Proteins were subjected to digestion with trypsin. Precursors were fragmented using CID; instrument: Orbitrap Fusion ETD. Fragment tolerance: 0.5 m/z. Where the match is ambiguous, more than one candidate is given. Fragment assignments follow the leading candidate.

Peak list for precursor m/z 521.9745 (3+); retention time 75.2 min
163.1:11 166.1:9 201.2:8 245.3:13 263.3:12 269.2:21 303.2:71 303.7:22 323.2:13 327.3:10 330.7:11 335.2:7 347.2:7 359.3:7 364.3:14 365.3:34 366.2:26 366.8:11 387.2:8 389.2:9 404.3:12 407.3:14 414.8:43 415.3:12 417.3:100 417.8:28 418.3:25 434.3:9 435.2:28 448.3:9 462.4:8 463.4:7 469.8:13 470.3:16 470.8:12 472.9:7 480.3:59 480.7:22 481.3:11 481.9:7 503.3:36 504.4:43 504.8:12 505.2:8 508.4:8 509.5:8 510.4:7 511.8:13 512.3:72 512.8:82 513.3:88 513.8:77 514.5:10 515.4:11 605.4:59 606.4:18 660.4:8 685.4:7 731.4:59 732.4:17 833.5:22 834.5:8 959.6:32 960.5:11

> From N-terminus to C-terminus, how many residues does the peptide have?
The peptide has 10 residues.

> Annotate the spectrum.
| m/z | ion |
|---|---|
| 303.2 | y3++ |
| 414.8 | b6++ |
| 417.3 | y5++ |
| 434.3 | y1-NH3 |
| 462.4 | a2 |
| 480.3 | b7++ |
| 508.4 | y2 |
| 605.4 | y3 |
| 606.4 | y3 M+1 |
| 660.4 | b4 |
| 731.4 | b5 |
| 732.4 | b5 M+1 |
| 833.5 | y5 |
| 834.5 | y5 M+1 |
| 959.6 | b7 |
| 960.5 | b7 M+1 |

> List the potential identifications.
{"[iTRAQ8plex]-GQIGAPMPGK[iTRAQ8plex]": 0.99}